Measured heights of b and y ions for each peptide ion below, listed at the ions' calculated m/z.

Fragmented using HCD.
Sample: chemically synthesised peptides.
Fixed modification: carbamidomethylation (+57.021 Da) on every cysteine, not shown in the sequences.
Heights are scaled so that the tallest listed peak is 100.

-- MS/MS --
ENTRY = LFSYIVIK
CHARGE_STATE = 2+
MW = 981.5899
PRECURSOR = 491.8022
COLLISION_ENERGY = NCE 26
mass	abundance (%)	label
147.11	4	y(1)
260.20	7	y(2)
261.16	20	b(2)
348.19	2	b(3)
359.27	6	y(3)
435.26	3	y(7) 2+
472.35	4	y(4)
511.26	1	b(4)
635.41	7	y(5)
722.44	100	y(6)
869.51	30	y(7)

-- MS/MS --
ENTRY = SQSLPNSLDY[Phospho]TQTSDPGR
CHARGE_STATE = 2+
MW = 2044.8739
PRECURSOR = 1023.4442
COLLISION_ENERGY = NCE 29
mass	abundance (%)	label
175.12	3	y(1)
216.10	30	b(2)
303.13	26	b(3)
329.19	100	y(3)
416.21	4	b(4)
444.22	6	y(4)
531.25	5	y(5)
632.30	12	y(6)
760.36	5	y(7)
815.84	81	y(14) 2+
861.41	10	y(8)
872.38	11	y(15) 2+
1104.44	12	y(9)
1219.46	14	y(10)
1332.55	9	y(11)
1419.58	13	y(12)
1630.67	48	y(14)

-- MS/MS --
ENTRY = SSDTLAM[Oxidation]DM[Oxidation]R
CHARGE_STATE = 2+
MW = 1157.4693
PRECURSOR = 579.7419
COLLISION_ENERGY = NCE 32
mass	abundance (%)	label
175.07	22	b(2)
175.12	4	y(1)
290.10	16	b(3)
322.15	24	y(2)
328.13	2	y(5) 2+
384.67	7	y(6) 2+
391.15	31	b(4)
435.20	4	y(7) 2+
437.18	10	y(3)
504.23	6	b(5)
575.27	2	b(6)
584.22	28	y(4)
655.25	100	y(5)
768.34	33	y(6)
869.39	16	y(7)
984.41	14	y(8)

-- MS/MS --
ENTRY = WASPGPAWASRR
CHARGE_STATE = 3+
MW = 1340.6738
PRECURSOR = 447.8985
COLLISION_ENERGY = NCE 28
mass	abundance (%)	label
175.12	4	y(1)
258.12	12	b(2)
345.16	5	b(3)
422.23	7	y(7) 2+
450.74	10	y(8) 2+
489.29	2	y(4)
499.27	73	y(9) 2+
542.79	100	y(10) 2+
578.30	83	y(11) 2+

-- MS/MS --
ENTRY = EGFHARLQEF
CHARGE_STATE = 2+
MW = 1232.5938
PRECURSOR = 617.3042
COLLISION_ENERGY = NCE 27
mass	abundance (%)	label
166.09	62	y(1)
187.07	12	b(2)
450.74	62	y(7) 2+
470.24	38	b(8) 2+
471.20	12	b(4)
524.27	25	y(8) 2+
534.76	100	b(9) 2+
542.24	12	b(5)
552.78	31	y(9) 2+
692.37	19	y(5)
698.34	6	b(6)
763.41	88	y(6)
811.42	19	b(7)
900.47	38	y(7)
939.48	38	b(8)
1068.52	19	b(9)

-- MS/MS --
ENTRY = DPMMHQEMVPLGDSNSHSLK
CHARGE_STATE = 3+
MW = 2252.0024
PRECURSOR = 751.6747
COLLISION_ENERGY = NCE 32
mass	abundance (%)	label
147.11	8	y(1)
213.09	4	b(2)
344.13	5	b(3)
347.23	8	y(3)
370.65	3	b(6) 2+
386.70	2	y(7) 2+
435.17	30	b(7) 2+
472.73	4	y(9) 2+
484.29	10	y(4)
500.69	21	b(8) 2+
529.27	8	y(10) 2+
550.22	11	b(9) 2+
571.32	6	y(5)
577.79	67	y(11) 2+
612.23	10	b(5)
685.36	5	y(6)
740.29	13	b(6)
772.39	24	y(7)
869.33	50	b(7)
887.42	15	y(8)
889.93	3	y(16) 2+
944.44	90	y(9)
1000.37	75	b(8)
1057.53	37	y(10)
1099.44	57	b(9)
1154.58	100	y(11)

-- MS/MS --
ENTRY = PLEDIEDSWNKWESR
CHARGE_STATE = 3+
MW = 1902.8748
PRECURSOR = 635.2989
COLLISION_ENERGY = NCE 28
mass	abundance (%)	label
175.12	2	y(1)
211.14	24	b(2)
262.15	8	y(2)
340.19	8	b(3)
353.19	2	y(5) 2+
391.19	7	y(3)
410.21	3	y(6) 2+
455.21	10	b(4)
503.25	2	y(7) 2+
546.76	22	y(8) 2+
568.30	4	b(5)
577.27	23	y(4)
604.28	7	y(9) 2+
668.80	13	y(10) 2+
697.34	2	b(6)
705.37	8	y(5)
725.34	19	y(11) 2+
782.85	30	y(12) 2+
812.37	7	b(7)
819.41	10	y(6)
847.38	100	y(13) 2+
899.40	3	b(8)
903.92	49	y(14) 2+
1005.49	3	y(7)
1092.52	4	y(8)
1207.55	4	y(9)
1336.59	2	y(10)

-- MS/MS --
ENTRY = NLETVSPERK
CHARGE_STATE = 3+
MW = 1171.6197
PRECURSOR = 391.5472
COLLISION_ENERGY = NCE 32
mass	abundance (%)	label
147.11	9	y(1)
152.11	5	y(2) 2+
228.13	12	b(2)
265.16	42	y(4) 2+
303.21	14	y(2)
308.67	36	y(5) 2+
358.21	8	y(6) 2+
408.73	10	y(7) 2+
432.26	15	y(3)
458.22	3	b(4)
473.25	4	y(8) 2+
529.31	100	y(4)
616.34	99	y(5)
715.41	22	y(6)
816.46	10	y(7)
945.50	1	y(8)

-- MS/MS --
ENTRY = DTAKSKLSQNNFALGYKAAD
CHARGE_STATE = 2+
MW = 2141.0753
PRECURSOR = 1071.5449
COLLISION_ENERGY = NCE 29
mass	abundance (%)	label
288.12	11	b(3)
404.21	67	y(4)
416.21	11	b(4)
503.25	11	b(5)
567.28	22	y(5)
624.30	44	y(6)
631.34	22	b(6)
737.38	33	y(7)
744.43	44	b(7)
788.41	11	b(15) 2+
808.42	22	y(8)
831.46	11	b(8)
869.94	22	b(16) 2+
927.99	22	y(17) 2+
933.99	33	b(17) 2+
955.49	22	y(9)
963.51	22	y(18) 2+
969.51	100	b(18) 2+
1005.03	100	b(19) 2+
1014.03	67	y(19) 2+
1398.66	44	y(13)
1405.71	33	b(13)
1511.75	33	y(14)
1518.79	33	b(14)
1575.81	11	b(15)
1726.88	22	y(16)
1738.88	11	b(16)

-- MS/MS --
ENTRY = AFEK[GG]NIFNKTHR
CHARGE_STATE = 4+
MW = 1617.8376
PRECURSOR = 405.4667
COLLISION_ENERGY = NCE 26
mass	abundance (%)	label
175.12	8	y(1)
207.12	4	y(3) 2+
219.11	23	b(2)
268.15	4	y(6) 3+
312.18	7	y(2)
328.19	19	y(5) 2+
401.72	100	y(6) 2+
413.23	18	y(3)
424.57	4	y(9) 3+
458.26	17	y(7) 2+
467.58	9	y(10) 3+
482.25	3	b(11) 3+
515.28	22	y(8) 2+
516.61	27	y(11) 3+
541.32	12	y(4)
590.29	4	b(4)
636.35	8	y(9) 2+
655.36	12	y(5)
704.34	8	b(5)
802.43	10	y(6)

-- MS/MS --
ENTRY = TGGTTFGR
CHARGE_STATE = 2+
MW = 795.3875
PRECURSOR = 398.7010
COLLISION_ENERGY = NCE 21
mass	abundance (%)	label
159.08	67	b(2)
175.12	2	y(1)
216.10	20	b(3)
232.14	11	y(2)
240.63	2	y(4) 2+
291.16	2	y(5) 2+
317.15	12	b(4)
379.21	29	y(3)
418.19	1	b(5)
480.26	57	y(4)
581.30	31	y(5)
638.33	100	y(6)
695.35	72	y(7)

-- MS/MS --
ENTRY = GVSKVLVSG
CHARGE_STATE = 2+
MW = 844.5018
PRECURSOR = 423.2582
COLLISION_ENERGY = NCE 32
mass	abundance (%)	label
157.10	18	b(2)
163.07	100	y(2)
244.13	5	b(3)
262.14	4	y(3)
372.22	7	b(4)
375.22	1	y(4)
471.29	25	b(5)
474.29	1	y(5)
584.38	52	b(6)
602.39	2	y(6)
683.45	21	b(7)
689.42	18	y(7)

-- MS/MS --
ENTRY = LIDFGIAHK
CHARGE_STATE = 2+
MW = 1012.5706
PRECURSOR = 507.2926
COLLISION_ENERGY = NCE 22
mass	abundance (%)	label
147.11	4	y(1)
227.18	37	b(2)
284.17	4	y(2)
342.20	18	b(3)
355.21	7	y(3)
394.21	13	y(7) 2+
450.75	13	y(8) 2+
468.29	2	y(4)
489.27	2	b(4)
525.31	14	y(5)
546.29	3	b(5)
659.38	1	b(6)
672.38	20	y(6)
730.41	2	b(7)
787.41	100	y(7)
867.47	4	b(8)
900.49	8	y(8)

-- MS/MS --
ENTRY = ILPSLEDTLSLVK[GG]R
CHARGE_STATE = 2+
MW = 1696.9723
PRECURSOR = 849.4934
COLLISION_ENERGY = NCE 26
mass	abundance (%)	label
175.12	2	y(1)
227.18	4	b(2)
417.26	3	y(2)
516.33	3	y(3)
629.41	1	y(4)
687.88	1	y(11) 2+
716.44	4	y(5)
736.41	100	y(12) 2+
792.95	5	y(13) 2+
829.53	4	y(6)
869.46	2	b(8)
930.57	3	y(7)
982.55	1	b(9)
1045.60	5	y(8)
1174.64	6	y(9)
1287.73	2	y(10)
1374.76	2	y(11)
1471.81	7	y(12)